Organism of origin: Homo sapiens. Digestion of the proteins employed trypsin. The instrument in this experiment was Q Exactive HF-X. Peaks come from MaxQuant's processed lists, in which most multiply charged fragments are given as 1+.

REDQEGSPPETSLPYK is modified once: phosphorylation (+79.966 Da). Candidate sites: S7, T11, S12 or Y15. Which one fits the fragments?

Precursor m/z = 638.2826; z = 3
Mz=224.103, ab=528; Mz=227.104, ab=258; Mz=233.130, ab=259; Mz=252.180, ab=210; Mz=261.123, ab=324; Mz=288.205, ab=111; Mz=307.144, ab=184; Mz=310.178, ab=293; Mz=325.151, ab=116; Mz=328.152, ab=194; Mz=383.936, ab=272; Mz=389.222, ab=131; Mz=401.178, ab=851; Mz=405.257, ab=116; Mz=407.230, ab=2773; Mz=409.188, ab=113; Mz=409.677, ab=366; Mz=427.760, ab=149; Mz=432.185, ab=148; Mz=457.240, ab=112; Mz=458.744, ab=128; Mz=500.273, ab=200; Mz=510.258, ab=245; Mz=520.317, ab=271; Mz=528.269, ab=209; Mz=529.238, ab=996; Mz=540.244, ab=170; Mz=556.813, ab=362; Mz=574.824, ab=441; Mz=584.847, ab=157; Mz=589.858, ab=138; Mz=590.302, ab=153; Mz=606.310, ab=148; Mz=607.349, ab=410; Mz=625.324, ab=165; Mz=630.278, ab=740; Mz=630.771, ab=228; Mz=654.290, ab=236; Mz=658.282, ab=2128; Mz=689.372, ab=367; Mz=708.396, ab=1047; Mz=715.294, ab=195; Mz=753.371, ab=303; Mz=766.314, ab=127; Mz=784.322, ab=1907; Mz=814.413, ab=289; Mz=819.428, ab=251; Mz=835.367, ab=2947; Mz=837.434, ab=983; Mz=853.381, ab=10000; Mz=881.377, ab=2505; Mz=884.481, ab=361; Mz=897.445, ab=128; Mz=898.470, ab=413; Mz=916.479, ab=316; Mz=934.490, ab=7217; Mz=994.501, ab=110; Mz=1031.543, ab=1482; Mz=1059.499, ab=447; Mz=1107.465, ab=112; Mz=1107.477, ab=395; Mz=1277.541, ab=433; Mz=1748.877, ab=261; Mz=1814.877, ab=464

The modification sits at S7, so the peptide is REDQEGS(+79.97)PPETSLPYK. The observation of y6 at 708.396, y8 at 934.490 and y9 at 1031.543 is consistent with S7 and inconsistent with T11. Compatible with y6 at 708.396, y8 at 934.490 and y9 at 1031.543: S7. Not compatible: S12. S7 accounts for y3 at 407.230, y8 at 934.490 and y9 at 1031.543, which Y15 cannot do.

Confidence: 0.99
Labelled peaks:
227.104	internal PE
233.130	internal PY-CO
261.123	internal PY
310.178	y2
328.152	internal PET
389.222	y3-H2O
401.178	b3
407.230	y3
458.744	y8-H2O^2
520.317	y4
528.269	internal PETSL
529.238	b4
607.349	y5
625.324	internal PPETSL
630.278	a5
658.282	b5
708.396	y6
715.294	b6
784.322	b7-H3PO4
819.428	y7-H2O
837.434	y7
881.377	b8-H3PO4
916.479	y8-H2O
934.490	y8
1031.543	y9
1107.465	b10-H3PO4